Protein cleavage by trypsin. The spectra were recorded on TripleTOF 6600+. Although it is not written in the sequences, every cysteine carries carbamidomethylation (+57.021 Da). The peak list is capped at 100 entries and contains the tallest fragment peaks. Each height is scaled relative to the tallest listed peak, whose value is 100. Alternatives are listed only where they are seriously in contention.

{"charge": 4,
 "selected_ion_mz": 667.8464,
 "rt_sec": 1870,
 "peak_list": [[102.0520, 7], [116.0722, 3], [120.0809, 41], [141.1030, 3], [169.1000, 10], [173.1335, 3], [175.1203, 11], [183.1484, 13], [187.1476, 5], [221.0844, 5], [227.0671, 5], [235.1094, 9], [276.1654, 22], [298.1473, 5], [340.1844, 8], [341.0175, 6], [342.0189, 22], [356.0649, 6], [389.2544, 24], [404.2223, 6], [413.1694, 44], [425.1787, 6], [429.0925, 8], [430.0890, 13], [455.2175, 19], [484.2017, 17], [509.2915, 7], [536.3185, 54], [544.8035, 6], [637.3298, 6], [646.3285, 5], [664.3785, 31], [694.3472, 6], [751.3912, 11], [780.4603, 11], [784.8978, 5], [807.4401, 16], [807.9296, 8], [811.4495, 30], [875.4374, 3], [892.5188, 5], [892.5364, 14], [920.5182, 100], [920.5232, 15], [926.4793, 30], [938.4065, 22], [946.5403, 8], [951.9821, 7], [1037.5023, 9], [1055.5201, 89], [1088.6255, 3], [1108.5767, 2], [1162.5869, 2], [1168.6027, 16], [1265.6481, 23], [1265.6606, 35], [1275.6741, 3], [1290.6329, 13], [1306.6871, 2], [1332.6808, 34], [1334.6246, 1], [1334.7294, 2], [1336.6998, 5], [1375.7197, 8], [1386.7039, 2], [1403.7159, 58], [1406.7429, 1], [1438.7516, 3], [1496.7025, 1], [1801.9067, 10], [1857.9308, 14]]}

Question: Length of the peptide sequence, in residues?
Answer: Peptide length = 23 residues.

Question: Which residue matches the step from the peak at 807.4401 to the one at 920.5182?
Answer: The distance between the peaks is 113.0781, which fits the residue mass of leucine or isoleucine (L/I), 113.0841.

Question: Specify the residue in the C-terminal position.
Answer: Arginine, i.e. R.

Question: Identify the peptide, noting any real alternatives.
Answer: KLEHELGIPAEDAPIEDFQFLTR (high)

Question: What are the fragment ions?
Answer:
120.08 imm. F
175.12 y1
276.17 y2
389.25 y3
404.22 b7++
413.17 internal-PAED
455.22 internal-PIED
484.20 internal-PAEDA
509.29 b9++
536.32 y4
544.80 b10++
637.33 b5
664.38 y5
807.44 b7
811.45 y6
920.52 b8
926.48 y7
1037.50 y8-H2O
1055.52 y8
1088.63 b10
1168.60 y9
1265.65 y10
1332.68 b12
1336.70 y11
1375.72 a13
1386.70 b13-NH3
1403.72 b13
1857.93 b17

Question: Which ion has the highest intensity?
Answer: The signal at m/z 920.5182 is annotated b8: the first 8 residues (KLEHELGI), charge 1+.

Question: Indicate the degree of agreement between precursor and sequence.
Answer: +0.8 ppm, based on a calculated m/z of 667.8459.